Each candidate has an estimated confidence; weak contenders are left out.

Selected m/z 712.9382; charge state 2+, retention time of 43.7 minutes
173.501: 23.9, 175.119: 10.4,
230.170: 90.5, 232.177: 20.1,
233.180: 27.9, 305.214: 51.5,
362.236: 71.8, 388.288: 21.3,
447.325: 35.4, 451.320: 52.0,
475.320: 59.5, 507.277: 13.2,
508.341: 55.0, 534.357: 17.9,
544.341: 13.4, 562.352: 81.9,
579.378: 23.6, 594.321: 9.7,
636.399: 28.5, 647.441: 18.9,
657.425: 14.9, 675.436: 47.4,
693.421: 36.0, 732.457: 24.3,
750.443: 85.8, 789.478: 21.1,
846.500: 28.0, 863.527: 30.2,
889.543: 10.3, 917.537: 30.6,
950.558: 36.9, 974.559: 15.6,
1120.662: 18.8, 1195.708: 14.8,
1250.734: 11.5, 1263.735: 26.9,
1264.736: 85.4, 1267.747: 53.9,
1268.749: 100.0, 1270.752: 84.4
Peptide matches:
1. [+304.2071]-VSAINGAGK[+304.2071] 65%
2. [+304.2071]-VASINGAGK[+304.2071] 35%
Two adjacent residues could be the other way round.
Observed mass: 1423.862 Da
Identified fragments for the first candidate: 750.443 y5, 562.352 b3, 508.341 y2, 451.320 y1, 305.214 intact tag, 675.436 b4, 917.537 b7, 863.527 y6, 636.399 y4, 846.500 b6, 579.378 y3, 789.478 b5, 647.441 a4, 534.357 a3, 974.559 b8, 657.425 b4-18, 544.341 b3-18, 889.543 a7

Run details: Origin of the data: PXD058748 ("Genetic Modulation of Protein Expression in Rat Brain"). Organism: Rattus norvegicus. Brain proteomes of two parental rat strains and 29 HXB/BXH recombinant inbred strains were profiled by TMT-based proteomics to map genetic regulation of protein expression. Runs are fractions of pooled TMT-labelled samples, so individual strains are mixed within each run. Sample conditions: material: whole brain. Peptides were produced with trypsin as the protease. Mass spectrometer: Orbitrap Fusion. Fragmentation method: HCD.